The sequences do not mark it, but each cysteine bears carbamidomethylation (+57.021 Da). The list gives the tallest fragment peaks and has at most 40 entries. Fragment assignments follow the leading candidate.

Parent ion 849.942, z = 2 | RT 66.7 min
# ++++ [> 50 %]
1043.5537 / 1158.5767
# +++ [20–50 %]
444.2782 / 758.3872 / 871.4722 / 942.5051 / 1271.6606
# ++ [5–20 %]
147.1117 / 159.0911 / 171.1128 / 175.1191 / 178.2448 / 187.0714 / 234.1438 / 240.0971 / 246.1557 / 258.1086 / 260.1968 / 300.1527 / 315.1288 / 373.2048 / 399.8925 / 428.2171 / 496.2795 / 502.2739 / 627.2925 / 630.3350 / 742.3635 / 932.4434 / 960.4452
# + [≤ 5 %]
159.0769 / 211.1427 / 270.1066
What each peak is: {"y1 +R": 175.1191, "y2 +A": 246.1557, "y4 +QQ": 502.2739, "y5 +Q": 630.3350, "y6 +Q": 758.3872, "y7 +L": 871.4722, "y8 +A": 942.5051, "y9 +T": 1043.5537, "y10 +D": 1158.5767, "y11 +L": 1271.6606, "b2 +LG": 171.1128, "b3 +E": 300.1527, "b4 +Q": 428.2171, "int(GE-CO)": 159.0769, "int(GE)": 187.0714, "int(EQ-H2O)": 240.0971, "int(EQ)": 258.1086, "int(GEQ)": 315.1288}
Interpretation: LGEQLDTALQQQQAR
Posterior probability: 99%
Formula: C70H119N23O26 | Calculated mass: 1697.8697 Da | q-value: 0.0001 | Source protein: Uncharacterized protein (g.15284, A0A1B6EJI5)

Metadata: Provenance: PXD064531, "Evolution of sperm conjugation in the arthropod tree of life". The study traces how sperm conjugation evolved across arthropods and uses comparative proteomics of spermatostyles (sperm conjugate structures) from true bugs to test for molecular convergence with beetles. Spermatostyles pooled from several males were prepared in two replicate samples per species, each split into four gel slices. Sample conditions: organism: Cuerna striata; material: spermatostyles (pooled from several males); extract: SDS-PAGE gel slice, in-gel tryptic digest; fraction: gel slice 3. Cleaved with trypsin. Recorded on Orbitrap Fusion Lumos.